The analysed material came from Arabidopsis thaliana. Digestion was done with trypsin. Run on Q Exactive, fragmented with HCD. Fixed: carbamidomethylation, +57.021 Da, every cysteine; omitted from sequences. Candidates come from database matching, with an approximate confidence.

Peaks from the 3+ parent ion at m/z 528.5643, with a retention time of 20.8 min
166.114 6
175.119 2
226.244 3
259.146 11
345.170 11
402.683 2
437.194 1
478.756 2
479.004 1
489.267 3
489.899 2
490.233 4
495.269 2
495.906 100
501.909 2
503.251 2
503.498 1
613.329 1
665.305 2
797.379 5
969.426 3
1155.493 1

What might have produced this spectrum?
RIEVDS(+79.97)DGDGERR, 99%

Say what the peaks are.
166.114 is y2++, 175.119 is y1, 259.146 is y4++, 345.170 is y6++, 402.683 is y7++, 437.194 is y8-H3PO4++, 495.906 is precursor-H3PO4+++, 613.329 is b5, 665.305 is y12-H3PO4++, 797.379 is b7-H3PO4, 969.426 is b9-H3PO4, 1155.493 is b11-H3PO4

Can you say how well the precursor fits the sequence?
By calculation the m/z is 528.5652, which means an error of -1.6 ppm.

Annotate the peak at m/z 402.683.
The m/z 402.683 peak is y7++, meaning the last 7 residues (DGDGERR), charge 2+.